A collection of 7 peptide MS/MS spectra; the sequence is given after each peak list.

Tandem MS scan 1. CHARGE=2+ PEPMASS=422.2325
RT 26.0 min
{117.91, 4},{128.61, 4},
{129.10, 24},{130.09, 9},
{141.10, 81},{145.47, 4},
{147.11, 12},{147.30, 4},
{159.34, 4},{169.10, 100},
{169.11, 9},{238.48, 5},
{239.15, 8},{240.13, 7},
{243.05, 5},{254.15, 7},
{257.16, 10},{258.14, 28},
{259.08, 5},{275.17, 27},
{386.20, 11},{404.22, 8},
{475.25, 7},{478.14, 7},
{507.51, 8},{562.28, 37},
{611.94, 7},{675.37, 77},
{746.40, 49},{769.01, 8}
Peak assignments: 169.10 (b2+) | 141.10 (a2+) | 675.37 (y6+) | 746.40 (y7+) | 562.28 (y5+) | 258.14 (y2-NH3+) | 275.17 (y2+) | 129.10 (y1-H2O+) | 147.11 (y1+) | 386.20 (y3-H2O+) | 257.16 (y2-H2O+) | 130.09 (y1-NH3+) | 404.22 (y3+) | 475.25 (y4+)
Interpretation: PALSAEQK (very high)

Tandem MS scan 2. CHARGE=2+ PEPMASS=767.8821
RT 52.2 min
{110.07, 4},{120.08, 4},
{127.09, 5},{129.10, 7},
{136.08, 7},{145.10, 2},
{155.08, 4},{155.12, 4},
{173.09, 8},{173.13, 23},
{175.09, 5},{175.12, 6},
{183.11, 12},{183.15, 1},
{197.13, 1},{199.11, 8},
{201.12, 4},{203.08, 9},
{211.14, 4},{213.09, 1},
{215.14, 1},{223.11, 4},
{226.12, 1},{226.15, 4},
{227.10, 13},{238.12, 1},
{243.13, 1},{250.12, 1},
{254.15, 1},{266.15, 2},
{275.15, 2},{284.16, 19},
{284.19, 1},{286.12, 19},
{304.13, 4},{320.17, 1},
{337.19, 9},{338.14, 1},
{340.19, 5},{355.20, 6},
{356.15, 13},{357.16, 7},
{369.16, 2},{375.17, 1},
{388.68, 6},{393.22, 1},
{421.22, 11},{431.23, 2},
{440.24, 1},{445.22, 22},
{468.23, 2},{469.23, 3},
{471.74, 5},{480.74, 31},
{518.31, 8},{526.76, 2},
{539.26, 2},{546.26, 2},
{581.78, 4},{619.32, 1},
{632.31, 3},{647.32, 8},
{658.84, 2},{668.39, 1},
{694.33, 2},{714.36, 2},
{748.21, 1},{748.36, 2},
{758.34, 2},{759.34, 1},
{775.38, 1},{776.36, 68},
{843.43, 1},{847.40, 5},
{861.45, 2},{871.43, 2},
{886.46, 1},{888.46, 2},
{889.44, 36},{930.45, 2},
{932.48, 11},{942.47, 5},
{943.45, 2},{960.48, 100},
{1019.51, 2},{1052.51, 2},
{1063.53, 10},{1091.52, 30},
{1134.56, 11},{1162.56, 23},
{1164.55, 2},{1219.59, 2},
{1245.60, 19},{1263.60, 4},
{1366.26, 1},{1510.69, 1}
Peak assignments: 960.48 (y8+) | 776.36 (y6+) | 889.44 (y7+) | 480.74 (y8++) | 1091.52 (y9+) | 1162.56 (y10+) | 173.13 (internal-TV-CO) | 445.22 (y7++) | 286.12 (internal-TAM-H2O) | 1245.60 (y11-H2O+) | 183.11 (internal-TV-H2O) | 203.08 (internal-AM) | 647.32 (y5+) | 173.09 (b2+) | 129.10 (y1-H2O+) | 355.20 (b4-H2O+) | 471.74 (y8-H2O++) | 175.09 (internal-AM-CO) | 942.47 (y8-H2O+) | 201.12 (internal-TV) | 304.13 (internal-TAM) | 110.07 (immonium H) | 120.08 (immonium F) | 155.08 (b2-H2O+) | 581.78 (y10++) | 1263.60 (y11+) | 632.31 (y11++) | 758.34 (y6-H2O+) | 145.10 (a2+) | 871.43 (y7-H2O+) | 943.45 (y8-NH3+) | 546.26 (y9++) | 759.34 (y6-NH3+) | 215.14 (internal-IE-CO) | 375.17 (internal-TAMA) | 243.13 (internal-IE) | 254.15 (b3-H2O+)
Interpretation: ATVTAMAIEEHSFK (very high)

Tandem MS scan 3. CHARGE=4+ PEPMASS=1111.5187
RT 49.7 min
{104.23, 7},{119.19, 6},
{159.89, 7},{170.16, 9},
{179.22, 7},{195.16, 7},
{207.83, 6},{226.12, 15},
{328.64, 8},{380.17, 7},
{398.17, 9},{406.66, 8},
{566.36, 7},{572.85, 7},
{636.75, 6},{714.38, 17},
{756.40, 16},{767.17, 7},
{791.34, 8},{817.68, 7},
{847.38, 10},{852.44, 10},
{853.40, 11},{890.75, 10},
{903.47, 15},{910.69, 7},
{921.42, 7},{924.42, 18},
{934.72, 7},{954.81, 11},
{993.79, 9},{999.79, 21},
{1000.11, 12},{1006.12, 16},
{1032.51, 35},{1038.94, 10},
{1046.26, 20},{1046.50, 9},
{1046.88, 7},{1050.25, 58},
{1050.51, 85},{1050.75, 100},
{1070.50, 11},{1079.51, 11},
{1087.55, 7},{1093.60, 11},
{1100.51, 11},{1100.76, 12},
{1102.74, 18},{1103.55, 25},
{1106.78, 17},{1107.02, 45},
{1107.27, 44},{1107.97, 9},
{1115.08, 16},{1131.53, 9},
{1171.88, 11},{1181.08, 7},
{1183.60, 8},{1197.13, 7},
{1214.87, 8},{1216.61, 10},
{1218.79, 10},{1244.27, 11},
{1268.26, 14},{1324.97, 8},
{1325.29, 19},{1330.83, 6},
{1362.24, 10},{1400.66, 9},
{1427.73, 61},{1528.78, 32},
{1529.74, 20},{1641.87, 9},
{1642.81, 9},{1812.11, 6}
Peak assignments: 1050.75 (y37++++ iso2) | 1050.51 (y37++++ iso1) | 1427.73 (y12+) | 1050.25 (y37++++) | 1107.02 (precursor-NH3++++) | 1107.27 (precursor-NH3++++ iso1) | 1032.51 (y8+) | 1528.78 (y13+) | 1103.55 (y9+) | 1106.78 (precursor-H2O++++) | 714.38 (y12++) | 756.40 (y6+) | 1115.08 (y19++) | 903.47 (y7+) | 1038.94 (b19++) | 1216.61 (y10+) | 1641.87 (y14+) | 398.17 (internal-DPQG) | 1183.60 (y20++) | 791.34 (b15++) | 1324.97 (y35+++)
Interpretation: EDPQGDAAQKTDTSHHDQDHPTFNKITPNLAEFAFSLYR as its M+1 isotope (high)

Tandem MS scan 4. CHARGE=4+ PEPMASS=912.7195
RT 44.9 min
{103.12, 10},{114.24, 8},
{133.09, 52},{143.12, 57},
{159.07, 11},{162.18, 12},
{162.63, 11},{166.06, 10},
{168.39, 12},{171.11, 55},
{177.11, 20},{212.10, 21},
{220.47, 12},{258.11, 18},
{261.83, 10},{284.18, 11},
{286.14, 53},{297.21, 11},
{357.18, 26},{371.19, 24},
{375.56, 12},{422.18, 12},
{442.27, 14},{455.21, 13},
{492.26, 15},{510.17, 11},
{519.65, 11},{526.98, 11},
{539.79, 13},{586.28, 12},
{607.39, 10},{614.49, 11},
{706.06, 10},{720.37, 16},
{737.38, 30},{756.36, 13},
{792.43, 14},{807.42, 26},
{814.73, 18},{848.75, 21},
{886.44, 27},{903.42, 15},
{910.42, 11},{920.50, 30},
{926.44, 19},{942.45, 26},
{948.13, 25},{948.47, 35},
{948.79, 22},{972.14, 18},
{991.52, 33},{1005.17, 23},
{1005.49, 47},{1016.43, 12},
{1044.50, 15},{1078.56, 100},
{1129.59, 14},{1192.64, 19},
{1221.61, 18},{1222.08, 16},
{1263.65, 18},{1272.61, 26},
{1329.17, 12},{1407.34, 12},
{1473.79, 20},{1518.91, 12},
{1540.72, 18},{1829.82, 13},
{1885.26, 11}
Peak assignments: 1078.56 (y10+) | 286.14 (internal-VAD) | 991.52 (y9+) | 920.50 (y8+) | 737.38 (y14++) | 886.44 (b26+++) | 357.18 (internal-VADA) | 807.42 (y7+) | 948.13 (y27+++) | 371.19 (internal-ADAL) | 1473.79 (y14+) | 814.73 (y23+++) | 258.11 (internal-ADA) | 1221.61 (y23++) | 720.37 (y6+) | 492.26 (y4+) | 539.79 (y10++) | 1329.17 (b26++)
Interpretation: KGHGKKVADALTNAVAHVDDM(ox)PNALSALSDLHAHK (high)

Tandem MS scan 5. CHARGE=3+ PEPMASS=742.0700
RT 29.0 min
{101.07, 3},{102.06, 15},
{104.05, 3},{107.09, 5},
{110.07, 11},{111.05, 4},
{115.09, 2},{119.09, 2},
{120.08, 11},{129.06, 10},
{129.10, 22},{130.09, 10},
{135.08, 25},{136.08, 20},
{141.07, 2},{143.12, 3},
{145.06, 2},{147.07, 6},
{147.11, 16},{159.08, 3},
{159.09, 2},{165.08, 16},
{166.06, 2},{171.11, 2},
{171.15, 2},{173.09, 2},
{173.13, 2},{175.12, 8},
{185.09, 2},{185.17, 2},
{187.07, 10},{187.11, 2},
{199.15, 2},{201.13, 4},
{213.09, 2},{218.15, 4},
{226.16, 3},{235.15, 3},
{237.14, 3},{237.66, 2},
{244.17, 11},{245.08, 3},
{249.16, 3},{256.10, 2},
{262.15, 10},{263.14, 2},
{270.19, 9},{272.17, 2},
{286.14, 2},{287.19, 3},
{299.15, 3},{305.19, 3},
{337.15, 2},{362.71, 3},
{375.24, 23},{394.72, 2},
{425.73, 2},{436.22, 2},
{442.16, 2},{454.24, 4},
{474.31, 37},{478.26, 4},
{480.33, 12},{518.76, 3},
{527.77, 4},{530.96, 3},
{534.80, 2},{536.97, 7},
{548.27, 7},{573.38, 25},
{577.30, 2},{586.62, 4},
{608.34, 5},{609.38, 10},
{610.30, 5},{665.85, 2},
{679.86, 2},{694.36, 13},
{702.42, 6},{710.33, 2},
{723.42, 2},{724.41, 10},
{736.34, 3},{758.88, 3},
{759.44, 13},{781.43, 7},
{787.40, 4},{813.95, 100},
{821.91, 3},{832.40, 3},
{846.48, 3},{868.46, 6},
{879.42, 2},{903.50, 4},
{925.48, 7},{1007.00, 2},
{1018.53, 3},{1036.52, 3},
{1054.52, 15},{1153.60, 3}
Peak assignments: 813.95 (y15++) | 474.31 (y4+) | 573.38 (y5+) | 375.24 (y3+) | 102.06 (immonium E) | 759.44 (y7+) | 480.33 (internal-RIPI) | 262.15 (y2+) | 175.12 (y1+) | 702.42 (y6+) | 903.50 (y9+) | 287.19 (y5++) | 1018.53 (y10+) | 846.48 (y8+) | 286.14 (internal-GEV) | 141.07 (b1+) | 237.66 (y4++)
Interpretation: (carb)-PESLKRIPIEDGSGEVVLSR (high)

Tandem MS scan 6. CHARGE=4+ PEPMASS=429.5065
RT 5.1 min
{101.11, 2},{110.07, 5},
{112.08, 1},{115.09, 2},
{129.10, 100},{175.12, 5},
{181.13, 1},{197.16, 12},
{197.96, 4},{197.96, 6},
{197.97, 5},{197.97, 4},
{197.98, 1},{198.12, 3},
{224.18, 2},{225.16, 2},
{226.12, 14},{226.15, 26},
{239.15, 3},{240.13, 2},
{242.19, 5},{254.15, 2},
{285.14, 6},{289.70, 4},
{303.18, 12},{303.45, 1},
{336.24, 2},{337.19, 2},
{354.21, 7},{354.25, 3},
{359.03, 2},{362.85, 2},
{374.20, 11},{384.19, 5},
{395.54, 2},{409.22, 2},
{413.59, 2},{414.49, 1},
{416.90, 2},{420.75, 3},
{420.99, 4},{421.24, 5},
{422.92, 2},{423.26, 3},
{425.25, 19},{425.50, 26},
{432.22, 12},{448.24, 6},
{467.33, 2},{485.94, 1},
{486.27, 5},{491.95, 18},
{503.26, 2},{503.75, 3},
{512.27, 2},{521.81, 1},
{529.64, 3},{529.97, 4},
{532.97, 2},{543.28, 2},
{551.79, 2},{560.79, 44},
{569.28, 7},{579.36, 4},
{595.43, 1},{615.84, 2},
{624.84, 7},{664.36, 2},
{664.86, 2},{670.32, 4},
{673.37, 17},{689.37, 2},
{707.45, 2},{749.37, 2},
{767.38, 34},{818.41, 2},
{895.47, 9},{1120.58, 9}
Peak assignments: 560.79 (y9++) | 767.38 (y6+) | 226.15 (internal-KP) | 425.50 (precursor-NH3++++ iso1) | 425.25 (precursor-NH3++++) | 491.95 (y12+++) | 673.37 (y11++) | 226.12 (internal-PQ) | 303.18 (y2+) | 432.22 (y3+) | 374.20 (y9+++) | 895.47 (y7+) | 1120.58 (y9+) | 569.28 (y4+) | 354.21 (internal-KPQ) | 624.84 (y10++) | 448.24 (y7++) | 285.14 (y4++) | 384.19 (y6++) | 110.07 (immonium H) | 175.12 (y1+) | 242.19 (b2+) | 529.97 (y13+++ iso1) | 670.32 (y5+) | 289.70 (b5-NH3++) | 579.36 (internal-PKPQK) | 529.64 (y13+++) | 198.12 (internal-PQ-CO) | 354.25 (internal-KPK) | 503.75 (y8-NH3++) | 551.79 (y9-H2O++) | 101.11 (a1+) | 503.26 (y8-H2O++) | 225.16 (b2-NH3+) | 664.86 (y11-H2O++ iso1) | 467.33 (b4+) | 512.27 (y8++) | 615.84 (y10-H2O++) | 664.36 (y11-H2O++) | 416.90 (y10+++) | 689.37 (internal-PQKPTH) | 337.19 (y11++++) | 749.37 (y6-H2O+) | 224.18 (b2-H2O+) | 595.43 (b5+)
Interpretation: KIKPKPQKPTHEQR (very high)

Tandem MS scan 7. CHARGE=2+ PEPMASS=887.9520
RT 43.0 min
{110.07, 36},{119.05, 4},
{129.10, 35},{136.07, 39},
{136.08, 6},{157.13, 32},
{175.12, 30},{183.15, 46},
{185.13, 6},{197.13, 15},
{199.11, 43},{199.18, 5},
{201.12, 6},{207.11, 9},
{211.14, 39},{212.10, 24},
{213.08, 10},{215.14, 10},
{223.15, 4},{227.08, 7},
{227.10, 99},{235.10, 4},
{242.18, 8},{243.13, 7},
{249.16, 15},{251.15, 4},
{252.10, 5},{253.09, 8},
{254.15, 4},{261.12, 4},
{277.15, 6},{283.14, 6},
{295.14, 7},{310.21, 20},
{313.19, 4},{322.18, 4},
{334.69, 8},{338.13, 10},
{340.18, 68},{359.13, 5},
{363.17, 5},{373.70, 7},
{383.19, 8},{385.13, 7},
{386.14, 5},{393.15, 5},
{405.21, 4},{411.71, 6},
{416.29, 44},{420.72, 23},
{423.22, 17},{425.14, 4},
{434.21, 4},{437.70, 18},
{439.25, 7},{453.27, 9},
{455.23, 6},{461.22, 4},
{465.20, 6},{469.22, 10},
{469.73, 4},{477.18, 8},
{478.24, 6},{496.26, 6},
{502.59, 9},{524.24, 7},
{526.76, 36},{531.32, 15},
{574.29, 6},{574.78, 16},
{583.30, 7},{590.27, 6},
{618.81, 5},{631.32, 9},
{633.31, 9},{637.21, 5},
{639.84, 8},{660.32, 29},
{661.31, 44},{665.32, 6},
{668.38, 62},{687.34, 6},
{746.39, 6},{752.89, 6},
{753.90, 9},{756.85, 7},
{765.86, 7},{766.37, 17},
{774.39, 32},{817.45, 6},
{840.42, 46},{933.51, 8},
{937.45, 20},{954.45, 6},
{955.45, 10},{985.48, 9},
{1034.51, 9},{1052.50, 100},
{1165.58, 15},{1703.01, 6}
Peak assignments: 1052.50 (y9+) | 340.18 (a3+) | 668.38 (y5+) | 840.42 (y7+) | 416.29 (y3+) | 526.76 (y9++) | 110.07 (immonium H) | 175.12 (y1+) | 420.72 (y7++) | 937.45 (y8-H2O+) | 766.37 (y6-NH3+) | 531.32 (y4+) | 1165.58 (y10+) | 955.45 (y8+) | 469.22 (y8-H2O++) | 631.32 (y11-NH3++) | 453.27 (internal-PEIL) | 383.19 (internal-LPDG) | 639.84 (y11++) | 583.30 (y10++) | 439.25 (internal-ILPD) | 243.13 (a2+) | 385.13 (internal-PDGD) | 752.89 (y13++) | 411.71 (y7-H2O++) | 574.29 (y10-H2O++) | 637.21 (internal-PDGDHD) | 425.14 (internal-DGDH)
Interpretation: (ac)-VEPEILPDGDHDLKR (high)

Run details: Species: Homo sapiens. The fragments were produced by HCD.